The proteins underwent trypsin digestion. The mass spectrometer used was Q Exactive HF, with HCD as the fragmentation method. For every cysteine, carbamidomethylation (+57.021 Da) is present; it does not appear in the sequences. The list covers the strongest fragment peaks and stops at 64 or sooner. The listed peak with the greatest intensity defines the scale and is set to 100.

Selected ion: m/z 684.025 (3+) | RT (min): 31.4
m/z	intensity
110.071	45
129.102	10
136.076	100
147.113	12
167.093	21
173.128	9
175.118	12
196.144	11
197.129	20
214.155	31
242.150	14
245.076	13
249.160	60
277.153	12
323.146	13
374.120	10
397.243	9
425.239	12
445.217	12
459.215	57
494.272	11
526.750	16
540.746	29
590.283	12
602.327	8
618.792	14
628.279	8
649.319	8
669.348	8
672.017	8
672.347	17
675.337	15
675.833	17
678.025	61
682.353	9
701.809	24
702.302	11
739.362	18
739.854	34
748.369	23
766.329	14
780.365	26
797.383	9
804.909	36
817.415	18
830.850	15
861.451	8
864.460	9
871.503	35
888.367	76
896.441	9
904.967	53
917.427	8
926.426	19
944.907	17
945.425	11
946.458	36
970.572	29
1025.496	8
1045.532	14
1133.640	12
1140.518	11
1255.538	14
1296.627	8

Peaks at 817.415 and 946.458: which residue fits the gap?
The gap is 129.043, which matches glutamate (E), residue mass 129.043.

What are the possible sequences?
QLSLLQANHVESEQGLQR
Confidence: secure
Runners-up: none

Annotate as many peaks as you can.
y1+ (175.118); y7+ (817.415); y8+ (946.458); y9+ (1045.532); y11+ (1296.627); y13++ (748.369); y14++ (804.909); y15++ (861.451); y16++ (904.967); b2+ (242.150); y12-H2O++ (675.337); y12-NH3++ (675.833); y13-H2O++ (739.362); y13-NH3++ (739.854); y16-NH3++ (896.441); b4-NH3+ (425.239); b9-H2O++ (494.272); a2+ (214.155); precursor-H2O+++ (678.025); internal ANH (323.146); imm(H) (110.071)

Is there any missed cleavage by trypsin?
None were missed.

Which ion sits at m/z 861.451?
Ion: y15++. m/z: 861.451. Corresponds to the last 15 residues (LLQANHVESEQGLQR), charge 2+.

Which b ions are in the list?
b2.

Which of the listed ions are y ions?
y1, y7, y8, y9, y11, y13, y14, y15 and y16.